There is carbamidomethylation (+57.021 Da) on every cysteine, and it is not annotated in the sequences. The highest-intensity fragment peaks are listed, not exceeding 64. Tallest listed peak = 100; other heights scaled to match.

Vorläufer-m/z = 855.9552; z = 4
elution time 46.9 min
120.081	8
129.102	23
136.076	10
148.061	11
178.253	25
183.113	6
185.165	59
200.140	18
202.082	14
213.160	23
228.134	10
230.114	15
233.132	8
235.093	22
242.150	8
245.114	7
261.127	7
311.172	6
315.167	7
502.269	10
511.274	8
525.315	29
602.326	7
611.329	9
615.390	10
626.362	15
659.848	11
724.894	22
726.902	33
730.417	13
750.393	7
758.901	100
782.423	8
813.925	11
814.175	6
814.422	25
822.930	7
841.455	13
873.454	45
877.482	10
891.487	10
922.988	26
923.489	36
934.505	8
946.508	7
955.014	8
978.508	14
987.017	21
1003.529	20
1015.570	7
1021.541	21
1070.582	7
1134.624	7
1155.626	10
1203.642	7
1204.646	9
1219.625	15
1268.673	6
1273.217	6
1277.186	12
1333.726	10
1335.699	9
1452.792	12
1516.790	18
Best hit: M[+15.9949]LKLLDFGSLSNLQVTQPTVGM[+15.9949]NFKTPRGPV (confidence 0.99)
Modifications: oxidation on M1 and oxidation on M22
Molecular formula: C152H250N40O45S2
Theoretical neutral mass: 3419.7945 Da
Precursor mass error: -0.8 ppm
Matched intensity: 72%
Protein match: Small ribosomal subunit protein eS17 (RPS17, P08708)
Protein positions: 105-135
Taxon: Homo sapiens
Precursor neutral mass: 3419.792 Da
Order taken from the database: M1-L2, K3-L5, P18-T19, G21-M22, N23-K25, P27-V31
Annotation: 120.081 = imm(F) | 200.140 = internal-NL-CO | 202.082 = internal-SN | 228.134 = internal-NL | 230.114 = internal-TQ | 233.132 = a2 | 242.150 = internal-LQ | 261.127 = b2 | 315.167 = internal-LSN | 502.269 = b9-H2O++ | 511.274 = b9++ | 525.315 = y5 | 602.326 = b11-H2O++ | 611.329 = b11++ | 615.390 = b5 | 626.362 = y6 | 659.848 = y12++ | 724.894 = b13++ | 726.902 = y14-CH4SO++ | 730.417 = b6 | 750.393 = y14-NH3++ | 758.901 = y14++ | 813.925 = y15-H2O++ | 814.422 = y15-NH3++ | 822.930 = y15++ | 841.455 = y16-CH4SO++ | 873.454 = y16++ | 877.482 = b7 | 922.988 = y17++ | 923.489 = y17++ 13C | 934.505 = b8 | 955.014 = y18-CH4SO++ | 978.508 = y18-NH3++ | 987.017 = y18++ | 1003.529 = b9-H2O | 1015.570 = y9 | 1021.541 = b9 | 1134.624 = b10 | 1155.626 = y11-CH4SO | 1219.625 = y11 | 1335.699 = b12 | 1452.792 = y14-CH4SO | 1516.790 = y14

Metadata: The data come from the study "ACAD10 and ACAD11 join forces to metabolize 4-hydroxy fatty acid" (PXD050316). The biological material was derived from Homo sapiens. The sample: material: cell lysate affinity pull-down; extract: anti-HA pull-down. For digestion, Glu-C was used. Run on Orbitrap Fusion Lumos, fragmented with HCD.